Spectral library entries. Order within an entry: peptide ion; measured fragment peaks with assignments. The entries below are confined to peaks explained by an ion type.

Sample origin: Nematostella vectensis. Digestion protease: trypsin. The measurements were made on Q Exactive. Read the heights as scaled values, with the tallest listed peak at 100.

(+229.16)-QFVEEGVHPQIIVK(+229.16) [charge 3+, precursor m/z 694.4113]
-----
mz=102.055, i=3, ann=Imm-E
mz=110.071, i=100, ann=Imm-H
mz=198.123, i=7, ann=internal-PQ-28
mz=226.118, i=38, ann=internal-PQ
mz=230.169, i=17, ann=whole tag
mz=235.118, i=6, ann=internal-HP
mz=330.232, i=3, ann=a1
mz=339.201, i=18, ann=internal-PQI
mz=358.227, i=11, ann=b1
mz=376.274, i=27, ann=y1
mz=452.285, i=5, ann=internal-PQII
mz=475.342, i=28, ann=y2
mz=505.295, i=8, ann=b2
mz=588.426, i=28, ann=y3
mz=604.363, i=10, ann=b3
mz=701.509, i=20, ann=y4
mz=812.541, i=3, ann=y5-17
mz=829.568, i=5, ann=y5
mz=862.445, i=8, ann=b5
mz=909.593, i=3, ann=y6-17
mz=919.469, i=31, ann=b6
mz=926.620, i=27, ann=y6
mz=990.541, i=9, ann=a7
mz=1018.537, i=23, ann=b7
mz=1063.678, i=3, ann=y7
mz=1127.600, i=4, ann=a8
mz=1155.595, i=12, ann=b8
mz=1352.711, i=3, ann=a10
mz=1380.704, i=6, ann=b10
-----
Confidence in the match: 0.99

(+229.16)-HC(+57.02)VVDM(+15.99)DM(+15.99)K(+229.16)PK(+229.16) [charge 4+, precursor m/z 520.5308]
-----
mz=133.043, i=25, ann=Imm-C(cam)
mz=230.169, i=57, ann=whole tag
mz=339.233, i=9, ann=a1
mz=367.228, i=39, ann=b1
mz=376.274, i=12, ann=y1
mz=473.327, i=50, ann=y2
mz=499.263, i=44, ann=a2
mz=527.258, i=100, ann=b2
mz=598.331, i=60, ann=a3
mz=626.326, i=49, ann=b3
mz=830.584, i=13, ann=y3
mz=840.421, i=12, ann=b5
mz=913.621, i=26, ann=y4-64
mz=977.618, i=11, ann=y4
mz=1028.647, i=16, ann=y5-64
mz=1092.645, i=7, ann=y5
mz=1175.682, i=10, ann=y6-64
mz=1290.708, i=27, ann=y7-64
mz=1354.707, i=6, ann=y7
mz=1389.776, i=10, ann=y8-64
-----
Confidence in the match: 0.99